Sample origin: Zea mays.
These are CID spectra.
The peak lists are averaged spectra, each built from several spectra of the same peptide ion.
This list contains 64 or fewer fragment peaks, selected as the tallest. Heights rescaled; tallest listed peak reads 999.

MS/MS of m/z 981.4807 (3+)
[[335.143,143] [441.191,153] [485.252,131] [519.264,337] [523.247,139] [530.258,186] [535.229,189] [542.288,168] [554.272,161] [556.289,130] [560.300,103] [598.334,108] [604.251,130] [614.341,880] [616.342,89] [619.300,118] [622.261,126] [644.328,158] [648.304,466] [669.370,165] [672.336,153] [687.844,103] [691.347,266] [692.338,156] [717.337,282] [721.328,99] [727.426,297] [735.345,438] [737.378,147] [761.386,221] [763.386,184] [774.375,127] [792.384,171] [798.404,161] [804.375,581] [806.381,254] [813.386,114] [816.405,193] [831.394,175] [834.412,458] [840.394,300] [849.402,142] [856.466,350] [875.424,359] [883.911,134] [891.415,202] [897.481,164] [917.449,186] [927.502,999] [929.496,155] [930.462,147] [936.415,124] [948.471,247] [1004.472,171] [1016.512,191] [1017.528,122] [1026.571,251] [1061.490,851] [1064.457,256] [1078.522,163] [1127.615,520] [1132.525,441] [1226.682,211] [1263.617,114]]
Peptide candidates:
  SVPLYMTGVEVSPLSSYAGENLEAIC[Carbamidomethyl]R	very strong, 99%
Modified residues: carbamidomethylation on C26 | Molecular formula: C128H204N32O43S2 | Calculated monoisotopic mass: 2941.4201 Da | Intensity explained: 32% | Cleavages seen: 14 of 26
Explained peaks: y2 335.143, y4 519.264, b5-H2O 542.288, b5 560.300, int PLSSYA 619.300, y5 648.304, y6 761.386, b7-H2O 774.375, b7 792.384, b8-H2O 831.394, y15^2 840.394, b8 849.402, y7 875.424, y16^2 883.911, b9-H2O 930.462, b9 948.471, y8 1004.472, y9 1061.490, y10 1132.525, b12 1263.617